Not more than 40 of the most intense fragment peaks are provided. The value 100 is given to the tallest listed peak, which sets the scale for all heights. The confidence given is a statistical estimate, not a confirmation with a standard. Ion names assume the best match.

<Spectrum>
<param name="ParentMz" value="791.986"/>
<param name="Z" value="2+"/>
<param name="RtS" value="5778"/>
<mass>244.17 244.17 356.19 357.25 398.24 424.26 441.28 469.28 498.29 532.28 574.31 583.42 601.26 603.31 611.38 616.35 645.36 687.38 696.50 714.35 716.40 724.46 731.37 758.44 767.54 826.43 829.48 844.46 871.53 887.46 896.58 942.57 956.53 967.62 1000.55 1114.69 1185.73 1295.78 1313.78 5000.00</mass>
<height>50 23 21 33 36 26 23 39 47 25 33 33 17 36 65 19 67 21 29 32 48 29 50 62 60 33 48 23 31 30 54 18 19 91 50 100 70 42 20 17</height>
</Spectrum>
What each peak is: 244.17 y2 +PK | 357.25 y3 +I | 583.42 y5 +LI | 696.50 y6 +L | 767.54 y7 +A | 896.58 y8 +E | 967.62 y9 +A | 1114.69 y10 +F | 1185.73 y11 +A | 1313.78 y12 +Q | 398.24 b4 | 469.28 b5 +A | 616.35 b6 +F | 687.38 b7 +A | 887.46 b9 +EA | 1000.55 b10 +L | 1295.78 y12-18 | 441.28 a5 | 356.19 int. GVQA
Call: LGVQAFAEALLIIPK
P(correct): 99%
Calculated mass: 1581.9494 Da; Intensity explained: 52%; Backbone bonds with an ion: 10 of 14; Neutral mass: 1581.957 Da

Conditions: This one is from Adineta vaga. Experimental condition: material: whole animal soluble protein extract. The proteins underwent trypsin digestion. Spectra were acquired on timsTOF Pro.